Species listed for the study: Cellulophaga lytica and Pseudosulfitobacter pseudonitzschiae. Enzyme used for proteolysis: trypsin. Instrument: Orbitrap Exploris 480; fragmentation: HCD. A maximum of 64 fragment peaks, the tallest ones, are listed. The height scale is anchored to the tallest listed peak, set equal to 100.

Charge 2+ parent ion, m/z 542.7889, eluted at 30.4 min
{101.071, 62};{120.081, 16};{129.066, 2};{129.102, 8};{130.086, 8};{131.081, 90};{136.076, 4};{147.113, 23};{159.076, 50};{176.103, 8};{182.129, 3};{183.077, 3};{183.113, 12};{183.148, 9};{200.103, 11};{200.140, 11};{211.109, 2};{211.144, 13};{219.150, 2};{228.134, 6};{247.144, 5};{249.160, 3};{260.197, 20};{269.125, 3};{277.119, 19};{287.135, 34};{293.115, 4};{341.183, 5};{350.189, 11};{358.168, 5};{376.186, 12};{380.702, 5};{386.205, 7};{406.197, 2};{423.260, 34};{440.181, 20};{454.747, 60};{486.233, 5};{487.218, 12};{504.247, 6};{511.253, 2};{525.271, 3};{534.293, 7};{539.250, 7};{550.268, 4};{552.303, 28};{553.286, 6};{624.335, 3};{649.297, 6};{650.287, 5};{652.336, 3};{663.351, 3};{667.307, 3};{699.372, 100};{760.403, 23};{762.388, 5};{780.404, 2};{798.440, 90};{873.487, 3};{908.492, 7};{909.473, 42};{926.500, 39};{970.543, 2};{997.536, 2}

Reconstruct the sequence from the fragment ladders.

A neutral mass of 1083.563 Da follows from the precursor at m/z 542.7889 with charge 2+.

y ions read from the C-terminal end; the starting point is water plus a proton (19.018):
y1 147.113: +128.095 = K
y2 260.197: +113.084 = L/I
y3 423.260: +163.063 = Y
y4 552.303: +129.043 = E
y5 699.372: +147.069 = F
y6 798.440: +99.068 = V
y7 926.500: +128.060 = Q
y8 997.536: +71.036 = A
Delta mass, final y ion to intact peptide (MH+): 87.03 = S

Here is the b series, read from the N-terminus and starting from a proton (1.007):
b2 159.076: +158.069 = a gap, perhaps A + S, or G + T
b3 287.135: +128.059 = Q
b4 386.205: +99.070 = V

With a calculated mass of 1083.560 Da, SAQVFEYLK is the matched peptide. The steps do not tell L from I, so the letters chosen there are not shown by the ladders.

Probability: 99%
Labelled peaks: 147.113 y_1, 260.197 y_2, 423.260 y_3, 552.303 y_4, 699.372 y_5, 350.189 y_5^2, 798.440 y_6, 926.500 y_7, 997.536 y_8, 159.076 b_2, 287.135 b_3, 386.205 b_4, 129.102 y_1-H2O, 130.086 y_1-NH3, 534.293 y_4-H2O, 341.183 y_5-H2O^2, 908.492 y_7-H2O, 909.473 y_7-NH3, 454.747 y_7-H2O^2, 269.125 b_3-H2O, 131.081 a_2, 200.103 internal AQ, 200.140 internal QV-CO, 219.150 internal VF-CO, 228.134 internal QV, 247.144 internal VF, 277.119 internal FE, 293.115 internal EY, 376.186 internal VFE, 406.197 internal EYL, 440.181 internal FEY, 504.247 internal QVFE, 539.250 internal VFEY, 101.071 imm Q, 120.081 imm F, 136.076 imm Y
Probable co-eluting peptide: LPIPIMGSQK (2+, m/z 542.32): 211.144 b_2, 550.268 y_5, 663.351 y_6, 760.403 y_7, 873.487 y_8, 970.543 y_9